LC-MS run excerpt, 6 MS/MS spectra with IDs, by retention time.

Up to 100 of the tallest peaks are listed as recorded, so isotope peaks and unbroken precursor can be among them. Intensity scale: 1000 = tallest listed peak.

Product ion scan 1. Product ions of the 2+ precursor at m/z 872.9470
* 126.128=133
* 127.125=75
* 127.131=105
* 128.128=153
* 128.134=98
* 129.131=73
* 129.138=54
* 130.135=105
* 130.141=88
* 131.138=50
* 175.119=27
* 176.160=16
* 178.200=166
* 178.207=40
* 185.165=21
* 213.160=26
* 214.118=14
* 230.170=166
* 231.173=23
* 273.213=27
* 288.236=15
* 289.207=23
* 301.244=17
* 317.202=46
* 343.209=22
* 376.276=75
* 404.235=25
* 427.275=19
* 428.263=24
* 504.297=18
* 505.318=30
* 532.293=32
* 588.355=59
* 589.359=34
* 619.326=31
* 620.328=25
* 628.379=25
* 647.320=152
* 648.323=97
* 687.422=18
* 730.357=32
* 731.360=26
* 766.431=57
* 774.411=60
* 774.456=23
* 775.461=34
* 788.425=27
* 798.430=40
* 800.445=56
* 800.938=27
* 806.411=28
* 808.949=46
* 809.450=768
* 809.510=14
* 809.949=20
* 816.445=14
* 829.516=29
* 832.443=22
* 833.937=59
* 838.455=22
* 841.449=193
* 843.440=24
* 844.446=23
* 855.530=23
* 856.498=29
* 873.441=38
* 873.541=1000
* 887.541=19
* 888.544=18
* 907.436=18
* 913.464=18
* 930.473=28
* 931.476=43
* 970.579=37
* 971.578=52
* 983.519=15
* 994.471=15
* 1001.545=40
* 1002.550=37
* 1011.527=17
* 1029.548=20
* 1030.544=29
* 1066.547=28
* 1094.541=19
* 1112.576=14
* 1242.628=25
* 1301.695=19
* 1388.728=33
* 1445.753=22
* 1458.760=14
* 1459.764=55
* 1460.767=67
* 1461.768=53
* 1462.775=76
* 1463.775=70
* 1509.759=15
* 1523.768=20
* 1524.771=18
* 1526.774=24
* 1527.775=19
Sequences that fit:
* [+229.1629]-SSQDM[+15.9949]LSVM[+15.9949]EK[+229.1629], probable
PTMs: a TMT 6/10/11-plex tag on the N-terminus, oxidation on M5, oxidation on M9 and a TMT 6/10/11-plex tag on K11
Share of listed intensity explained: 34%
Backbone bonds with an ion: 8 of 10
Protein match: Plasma protease C1 inhibitor (Serping1, P97290)
Neutral mass: 1743.879 Da
Peak assignments: 376.276 -> y1; 505.318 -> y2; 838.455 -> y5; 317.202 -> b1; 404.235 -> b2; 532.293 -> b3; 647.320 -> b4; 907.436 -> b6; 994.471 -> b7; 588.355 -> y3-CH4SO; 687.422 -> y4-CH4SO; 774.456 -> y5-CH4SO; 887.541 -> y6-CH4SO; 730.357 -> b5-CH4SO; 843.440 -> b6-CH4SO; 930.473 -> b7-CH4SO; 1029.548 -> b8-CH4SO; 289.207 -> a1; 504.297 -> a3; 619.326 -> a4; 230.170 -> intact tag; 126.128 -> reporter ion; 127.125 -> reporter ion; 127.131 -> reporter ion; 128.128 -> reporter ion; 128.134 -> reporter ion; 129.131 -> reporter ion; 129.138 -> reporter ion; 130.135 -> reporter ion; 130.141 -> reporter ion; 131.138 -> reporter ion; 231.173 -> intact tag M+1; 589.359 -> y3-CH4SO M+1; 620.328 -> a4 M+1; 648.323 -> b4 M+1; 731.360 -> b5-CH4SO M+1; 844.446 -> b6-CH4SO M+1; 888.544 -> y6-CH4SO M+1

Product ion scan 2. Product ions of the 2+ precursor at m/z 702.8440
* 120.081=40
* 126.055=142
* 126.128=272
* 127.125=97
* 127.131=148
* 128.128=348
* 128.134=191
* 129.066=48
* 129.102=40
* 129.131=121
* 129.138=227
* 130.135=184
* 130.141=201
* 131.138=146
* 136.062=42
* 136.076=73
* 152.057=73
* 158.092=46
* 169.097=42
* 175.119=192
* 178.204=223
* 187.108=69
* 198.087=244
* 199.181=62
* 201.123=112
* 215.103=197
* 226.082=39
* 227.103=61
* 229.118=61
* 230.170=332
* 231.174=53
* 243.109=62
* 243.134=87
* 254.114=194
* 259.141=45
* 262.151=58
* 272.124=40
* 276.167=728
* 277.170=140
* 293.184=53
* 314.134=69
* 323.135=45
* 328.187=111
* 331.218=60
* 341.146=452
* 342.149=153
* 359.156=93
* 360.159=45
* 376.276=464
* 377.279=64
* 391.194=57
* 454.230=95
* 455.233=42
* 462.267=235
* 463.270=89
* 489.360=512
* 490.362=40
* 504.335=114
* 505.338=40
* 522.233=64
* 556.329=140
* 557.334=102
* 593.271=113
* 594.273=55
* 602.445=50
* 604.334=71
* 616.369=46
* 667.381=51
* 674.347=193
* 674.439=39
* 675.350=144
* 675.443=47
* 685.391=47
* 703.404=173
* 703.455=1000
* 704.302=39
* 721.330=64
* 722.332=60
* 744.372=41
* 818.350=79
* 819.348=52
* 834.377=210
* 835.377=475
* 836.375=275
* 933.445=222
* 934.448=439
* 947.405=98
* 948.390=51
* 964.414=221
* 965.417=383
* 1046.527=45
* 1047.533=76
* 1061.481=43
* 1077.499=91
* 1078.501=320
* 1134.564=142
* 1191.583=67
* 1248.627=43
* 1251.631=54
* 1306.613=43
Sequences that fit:
* [+42.0106]-TQSLVC[+57.0215]PDTVSR, confident
PTMs: acetylation on the N-terminus and carbamidomethylation on C6
Share of listed intensity explained: 32%
Backbone bonds with an ion: 8 of 11
Protein match: Nuclear receptor 2C2-associated protein (Nr2c2ap, Q3TV70)
Neutral mass: 1403.673 Da
Peak assignments: 175.119 -> y1; 262.151 -> y2; 462.267 -> y4; 674.347 -> y6; 834.377 -> y7; 933.445 -> y8; 1046.527 -> y9; 272.124 -> b2; 359.156 -> b3; 158.092 -> y1-NH3; 254.114 -> b2-H2O; 341.146 -> b3-H2O; 454.230 -> b4-H2O; 314.134 -> int(PDT); 126.128 -> reporter ion; 127.125 -> reporter ion; 127.131 -> reporter ion; 128.128 -> reporter ion; 128.134 -> reporter ion; 129.131 -> reporter ion; 129.138 -> reporter ion; 130.135 -> reporter ion; 130.141 -> reporter ion; 131.138 -> reporter ion; 342.149 -> b3-H2O M+1; 360.159 -> b3 M+1; 455.233 -> b4-H2O M+1; 463.270 -> y4 M+1; 675.350 -> y6 M+1

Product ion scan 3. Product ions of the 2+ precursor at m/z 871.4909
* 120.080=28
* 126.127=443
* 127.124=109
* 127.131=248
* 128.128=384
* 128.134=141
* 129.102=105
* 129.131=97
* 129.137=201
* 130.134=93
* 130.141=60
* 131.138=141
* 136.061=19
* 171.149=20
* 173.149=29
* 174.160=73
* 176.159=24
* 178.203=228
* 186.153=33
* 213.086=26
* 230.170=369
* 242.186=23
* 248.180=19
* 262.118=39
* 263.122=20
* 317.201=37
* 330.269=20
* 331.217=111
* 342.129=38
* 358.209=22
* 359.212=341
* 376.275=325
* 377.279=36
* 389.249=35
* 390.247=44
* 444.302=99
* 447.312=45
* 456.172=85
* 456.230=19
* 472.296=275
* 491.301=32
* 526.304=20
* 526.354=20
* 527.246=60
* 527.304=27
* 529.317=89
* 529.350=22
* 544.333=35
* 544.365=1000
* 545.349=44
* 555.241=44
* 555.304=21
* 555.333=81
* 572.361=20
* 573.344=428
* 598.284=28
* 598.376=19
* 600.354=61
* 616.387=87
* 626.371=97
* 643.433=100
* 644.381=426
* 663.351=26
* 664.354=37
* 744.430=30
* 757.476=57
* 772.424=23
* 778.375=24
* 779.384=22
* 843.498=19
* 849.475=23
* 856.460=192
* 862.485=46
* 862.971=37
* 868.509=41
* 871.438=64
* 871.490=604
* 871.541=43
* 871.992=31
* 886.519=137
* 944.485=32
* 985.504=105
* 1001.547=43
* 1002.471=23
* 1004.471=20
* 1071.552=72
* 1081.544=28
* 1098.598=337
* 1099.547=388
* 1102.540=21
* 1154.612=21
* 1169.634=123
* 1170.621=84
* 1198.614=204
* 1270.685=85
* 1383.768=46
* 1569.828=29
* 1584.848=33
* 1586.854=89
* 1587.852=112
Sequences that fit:
* [+229.1629]-ELTAPDENVPAK[+229.1629], confident
PTMs: a TMT 6/10/11-plex tag on the N-terminus and a TMT 6/10/11-plex tag on K12
Share of listed intensity explained: 82%
Backbone bonds with an ion: 11 of 11
Protein match: DNA topoisomerase 1 (Top1, Q04750)
Neutral mass: 1740.967 Da
Peak assignments: 376.275 -> y1; 447.312 -> y2; 544.365 -> y3; 643.433 -> y4; 757.476 -> y5; 886.519 -> y6; 1001.547 -> y7; 1098.598 -> y8; 1169.634 -> y9; 1270.685 -> y10; 1383.768 -> y11; 359.212 -> b1; 472.296 -> b2; 573.344 -> b3; 644.381 -> b4; 856.460 -> b6; 985.504 -> b7; 1099.547 -> b8; 1198.614 -> b9; 526.354 -> y3-H2O; 868.509 -> y6-H2O; 555.333 -> b3-H2O; 626.371 -> b4-H2O; 1081.544 -> b8-H2O; 331.217 -> a1; 444.302 -> a2; 545.349 -> a3; 616.387 -> a4; 1071.552 -> a8; 1170.621 -> a9; 862.485 -> parent-H2O^2+; 862.971 -> parent-NH3^2+; 871.490 -> parent^2+; 213.086 -> int(PD); 342.129 -> int(PDE); 456.172 -> int(PDEN); 555.241 -> int(PDENV); 230.170 -> intact tag; 126.127 -> reporter ion; 127.124 -> reporter ion; 127.131 -> reporter ion; 128.128 -> reporter ion; 128.134 -> reporter ion; 129.131 -> reporter ion; 129.137 -> reporter ion; 130.134 -> reporter ion; 130.141 -> reporter ion; 131.138 -> reporter ion; 377.279 -> y1 M+1; 871.992 -> parent^2+ M+1

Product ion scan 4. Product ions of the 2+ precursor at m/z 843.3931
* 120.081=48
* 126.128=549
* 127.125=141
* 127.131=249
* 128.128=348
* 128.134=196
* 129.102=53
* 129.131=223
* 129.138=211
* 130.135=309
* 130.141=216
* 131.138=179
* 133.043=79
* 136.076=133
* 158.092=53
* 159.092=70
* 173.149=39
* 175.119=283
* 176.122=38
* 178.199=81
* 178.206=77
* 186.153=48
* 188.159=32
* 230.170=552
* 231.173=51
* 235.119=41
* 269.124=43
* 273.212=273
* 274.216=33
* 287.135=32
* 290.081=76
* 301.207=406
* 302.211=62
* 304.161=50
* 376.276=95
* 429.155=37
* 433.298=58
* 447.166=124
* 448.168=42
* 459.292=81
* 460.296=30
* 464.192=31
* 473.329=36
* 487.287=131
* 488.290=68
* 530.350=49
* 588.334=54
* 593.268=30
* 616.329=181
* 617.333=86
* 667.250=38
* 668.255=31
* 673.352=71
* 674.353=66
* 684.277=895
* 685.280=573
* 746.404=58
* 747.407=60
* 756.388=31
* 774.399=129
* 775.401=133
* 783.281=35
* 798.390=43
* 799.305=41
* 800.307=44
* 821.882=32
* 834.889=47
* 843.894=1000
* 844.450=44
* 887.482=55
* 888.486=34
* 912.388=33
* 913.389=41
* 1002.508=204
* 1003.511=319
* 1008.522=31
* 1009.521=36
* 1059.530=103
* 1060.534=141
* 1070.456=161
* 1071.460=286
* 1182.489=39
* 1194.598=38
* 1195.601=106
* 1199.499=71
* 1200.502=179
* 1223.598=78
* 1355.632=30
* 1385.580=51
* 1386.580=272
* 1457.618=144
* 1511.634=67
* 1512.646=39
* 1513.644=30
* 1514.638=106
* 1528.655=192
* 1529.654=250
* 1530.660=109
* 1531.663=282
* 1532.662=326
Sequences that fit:
* [+229.1629]-AWEGTLDGYC[+57.0215]ER, confident
PTMs: a TMT 6/10/11-plex tag on the N-terminus and carbamidomethylation on C10
Share of listed intensity explained: 60%
Backbone bonds with an ion: 11 of 11
Neutral mass: 1684.772 Da
Peak assignments: 175.119 -> y1; 304.161 -> y2; 464.192 -> y3; 684.277 -> y5; 799.305 -> y6; 912.388 -> y7; 1070.456 -> y9; 1199.499 -> y10; 1385.580 -> y11; 301.207 -> b1; 487.287 -> b2; 616.329 -> b3; 673.352 -> b4; 774.399 -> b5; 887.482 -> b6; 1002.508 -> b7; 1059.530 -> b8; 158.092 -> y1-NH3; 287.135 -> y2-NH3; 447.166 -> y3-NH3; 667.250 -> y5-NH3; 756.388 -> b5-H2O; 273.212 -> a1; 459.292 -> a2; 588.334 -> a3; 746.404 -> a5; 290.081 -> int(C[+57.0215]E); 133.043 -> immonium C(cam); 136.076 -> immonium Y; 159.092 -> immonium W; 230.170 -> intact tag; 126.128 -> reporter ion; 127.125 -> reporter ion; 127.131 -> reporter ion; 128.128 -> reporter ion; 128.134 -> reporter ion; 129.131 -> reporter ion; 129.138 -> reporter ion; 130.135 -> reporter ion; 130.141 -> reporter ion; 131.138 -> reporter ion; 176.122 -> y1 M+1; 231.173 -> intact tag M+1; 274.216 -> a1 M+1; 302.211 -> b1 M+1; 448.168 -> y3-NH3 M+1; 460.296 -> a2 M+1; 488.290 -> b2 M+1; 617.333 -> b3 M+1; 668.255 -> y5-NH3 M+1; 685.280 -> y5 M+1; 888.486 -> b6 M+1

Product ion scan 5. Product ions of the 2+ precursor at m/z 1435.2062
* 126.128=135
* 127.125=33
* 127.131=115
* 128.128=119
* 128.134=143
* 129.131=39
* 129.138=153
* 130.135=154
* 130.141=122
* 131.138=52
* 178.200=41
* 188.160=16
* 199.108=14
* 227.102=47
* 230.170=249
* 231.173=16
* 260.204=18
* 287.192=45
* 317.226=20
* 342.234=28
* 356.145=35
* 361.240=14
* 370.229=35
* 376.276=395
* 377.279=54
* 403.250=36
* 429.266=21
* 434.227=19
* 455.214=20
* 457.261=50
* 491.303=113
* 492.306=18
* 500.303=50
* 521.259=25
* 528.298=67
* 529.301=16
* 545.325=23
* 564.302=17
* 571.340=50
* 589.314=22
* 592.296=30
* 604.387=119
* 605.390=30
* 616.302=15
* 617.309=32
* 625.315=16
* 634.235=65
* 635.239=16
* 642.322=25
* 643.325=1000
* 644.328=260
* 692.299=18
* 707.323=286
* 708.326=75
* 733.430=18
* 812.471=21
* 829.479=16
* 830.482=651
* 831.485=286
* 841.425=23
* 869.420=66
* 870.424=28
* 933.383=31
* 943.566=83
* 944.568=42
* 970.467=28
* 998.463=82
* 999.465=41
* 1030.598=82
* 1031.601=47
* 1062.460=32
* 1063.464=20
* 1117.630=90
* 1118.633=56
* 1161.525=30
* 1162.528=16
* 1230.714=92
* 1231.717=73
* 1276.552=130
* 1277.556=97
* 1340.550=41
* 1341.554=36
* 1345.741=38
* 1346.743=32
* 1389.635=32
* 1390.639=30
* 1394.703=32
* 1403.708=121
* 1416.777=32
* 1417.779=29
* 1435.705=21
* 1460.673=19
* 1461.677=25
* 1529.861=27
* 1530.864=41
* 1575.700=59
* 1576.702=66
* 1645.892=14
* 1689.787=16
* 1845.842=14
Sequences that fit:
* [+229.1629]-GM[+15.9949]SADPEEYDLADLSSLPEIDK[+229.1629], confident
PTMs: a TMT 6/10/11-plex tag on the N-terminus, oxidation on M2 and a TMT 6/10/11-plex tag on K22
Share of listed intensity explained: 90%
Backbone bonds with an ion: 18 of 21
Protein match: NADPH--cytochrome P450 reductase (Por, P37040)
Neutral mass: 2868.398 Da
Peak assignments: 376.276 -> y1; 491.303 -> y2; 604.387 -> y3; 733.430 -> y4; 830.482 -> y5; 943.566 -> y6; 1030.598 -> y7; 1117.630 -> y8; 1230.714 -> y9; 1345.741 -> y10; 1416.777 -> y11; 1529.861 -> y12; 287.192 -> b1; 434.227 -> b2; 521.259 -> b3; 592.296 -> b4; 707.323 -> b5; 1062.460 -> b8; 1340.550 -> b10; 812.471 -> y5-H2O; 370.229 -> b2-CH4SO; 457.261 -> b3-CH4SO; 528.298 -> b4-CH4SO; 643.325 -> b5-CH4SO; 869.420 -> b7-CH4SO; 998.463 -> b8-CH4SO; 1161.525 -> b9-CH4SO; 1276.552 -> b10-CH4SO; 1389.635 -> b11-CH4SO; 1460.673 -> b12-CH4SO; 1575.700 -> b13-CH4SO; 564.302 -> a4; 199.108 -> int(PE-CO); 227.102 -> int(PE); 356.145 -> int(PEE); 455.214 -> int(PEID); 634.235 -> int(PEEYD); 230.170 -> intact tag; 126.128 -> reporter ion; 127.125 -> reporter ion; 127.131 -> reporter ion; 128.128 -> reporter ion; 128.134 -> reporter ion; 129.131 -> reporter ion; 129.138 -> reporter ion; 130.135 -> reporter ion; 130.141 -> reporter ion; 131.138 -> reporter ion; 231.173 -> intact tag M+1; 377.279 -> y1 M+1; 492.306 -> y2 M+1; 529.301 -> b4-CH4SO M+1; 605.390 -> y3 M+1; 635.239 -> int(PEEYD) M+1; 644.328 -> b5-CH4SO M+1; 708.326 -> b5 M+1; 831.485 -> y5 M+1; 870.424 -> b7-CH4SO M+1; 944.568 -> y6 M+1; 999.465 -> b8-CH4SO M+1; 1031.601 -> y7 M+1; 1063.464 -> b8 M+1; 1118.633 -> y8 M+1; 1162.528 -> b9-CH4SO M+1; 1231.717 -> y9 M+1; 1277.556 -> b10-CH4SO M+1; 1341.554 -> b10 M+1; 1346.743 -> y10 M+1; 1390.639 -> b11-CH4SO M+1; 1417.779 -> y11 M+1; 1461.677 -> b12-CH4SO M+1; 1530.864 -> y12 M+1; 1576.702 -> b13-CH4SO M+1

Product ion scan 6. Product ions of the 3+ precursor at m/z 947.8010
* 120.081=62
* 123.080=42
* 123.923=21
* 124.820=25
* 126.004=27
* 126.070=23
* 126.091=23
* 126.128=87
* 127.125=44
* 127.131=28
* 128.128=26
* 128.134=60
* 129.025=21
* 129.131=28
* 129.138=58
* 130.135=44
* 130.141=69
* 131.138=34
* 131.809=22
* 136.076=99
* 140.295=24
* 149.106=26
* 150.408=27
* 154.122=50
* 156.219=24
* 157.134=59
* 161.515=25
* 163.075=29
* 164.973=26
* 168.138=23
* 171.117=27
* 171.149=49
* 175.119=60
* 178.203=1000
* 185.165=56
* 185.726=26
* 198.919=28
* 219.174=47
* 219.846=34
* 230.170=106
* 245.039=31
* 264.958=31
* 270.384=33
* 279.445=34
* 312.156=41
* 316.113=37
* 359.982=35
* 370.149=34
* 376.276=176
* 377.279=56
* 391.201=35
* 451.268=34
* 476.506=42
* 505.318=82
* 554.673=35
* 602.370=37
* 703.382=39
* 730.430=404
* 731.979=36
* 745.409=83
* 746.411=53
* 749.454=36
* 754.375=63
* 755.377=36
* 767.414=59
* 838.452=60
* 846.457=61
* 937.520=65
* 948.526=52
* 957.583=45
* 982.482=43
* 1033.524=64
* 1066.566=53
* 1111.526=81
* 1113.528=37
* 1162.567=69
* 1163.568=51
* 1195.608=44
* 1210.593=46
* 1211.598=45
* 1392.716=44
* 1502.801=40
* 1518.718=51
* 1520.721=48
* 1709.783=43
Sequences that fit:
* [+229.1629]-ESWLTGEEIEDIVEEVTSDYIR, probable
PTMs: a TMT 6/10/11-plex tag on the N-terminus
Share of listed intensity explained: 26%
Backbone bonds with an ion: 9 of 21
Protein match: Ras GTPase-activating-like protein IQGAP2 (Iqgap2, Q3UQ44)
Neutral mass: 2840.381 Da
Peak assignments: 175.119 -> y1; 451.268 -> y3; 754.375 -> y6; 982.482 -> y8; 1111.526 -> y9; 1210.593 -> y10; 745.409 -> b4; 846.457 -> b5; 1518.718 -> b11; 136.076 -> immonium Y; 230.170 -> intact tag; 126.128 -> reporter ion; 127.125 -> reporter ion; 127.131 -> reporter ion; 128.128 -> reporter ion; 128.134 -> reporter ion; 129.131 -> reporter ion; 129.138 -> reporter ion; 130.135 -> reporter ion; 130.141 -> reporter ion; 131.138 -> reporter ion; 746.411 -> b4 M+1; 755.377 -> y6 M+1; 1211.598 -> y10 M+1

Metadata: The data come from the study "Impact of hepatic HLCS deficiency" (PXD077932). The sample analysed here came from Mus musculus. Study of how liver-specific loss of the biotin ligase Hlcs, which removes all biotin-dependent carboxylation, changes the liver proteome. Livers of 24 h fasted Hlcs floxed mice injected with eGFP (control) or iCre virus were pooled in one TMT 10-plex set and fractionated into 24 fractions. Conditions of this sample: run type: fraction series; material: liver; genotype: Hlcs floxed; time: 24 h fasted; tmt mix: eGFP-injected control and iCre-injected Hlcs liver knockout; fraction: 18. Proteins were cut into peptides with trypsin. Mass spectrometer Orbitrap Fusion Lumos, fragmentation HCD.